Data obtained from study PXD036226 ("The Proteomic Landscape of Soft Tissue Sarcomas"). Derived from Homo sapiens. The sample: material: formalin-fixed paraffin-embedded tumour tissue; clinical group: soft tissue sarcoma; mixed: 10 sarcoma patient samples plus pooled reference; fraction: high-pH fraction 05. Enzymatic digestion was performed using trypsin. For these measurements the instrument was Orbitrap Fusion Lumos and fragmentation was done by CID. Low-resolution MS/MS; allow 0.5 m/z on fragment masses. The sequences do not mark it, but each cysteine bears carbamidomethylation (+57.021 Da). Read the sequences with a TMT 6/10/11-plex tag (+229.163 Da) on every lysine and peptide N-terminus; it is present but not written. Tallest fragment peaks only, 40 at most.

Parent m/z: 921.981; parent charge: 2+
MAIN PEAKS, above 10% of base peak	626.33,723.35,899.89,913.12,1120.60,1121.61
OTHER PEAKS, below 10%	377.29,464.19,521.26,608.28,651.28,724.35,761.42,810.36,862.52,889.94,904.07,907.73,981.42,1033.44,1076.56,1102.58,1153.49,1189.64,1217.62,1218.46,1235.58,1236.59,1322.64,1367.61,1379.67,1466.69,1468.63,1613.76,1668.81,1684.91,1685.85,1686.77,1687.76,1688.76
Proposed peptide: FSGSN[+0.9840]SGNTATLTISR
Chance of being right: 99%
Also possible: -
Modified residues: deamidation on N5
Calculated mass: 1841.9322 Da
Intensity explained: 82%
Peak assignments: 1120.60 y11+ | 723.35 b5+ | 913.12 p-H2O++ | 1121.61 y11+ iso1 | 1466.69 y15+ | 1235.58 y12+ | 1217.62 y12-H2O+ | 1379.67 y14+ | 377.29 b1+ | 724.35 b5+ iso1 | 608.28 b4+ | 464.19 b2+ | 1367.61 b12+ | 1033.44 y10+ | 1322.64 y13+ | 1668.81 b15+ | 1102.58 y11-H2O+ | 521.26 b3+ | 1153.49 b10+ | 981.42 b8+ | 862.52 y8+ | 810.36 b6+ | 1218.46 y12-H2O+ iso1 | 1468.63 b13+ | 761.42 y7+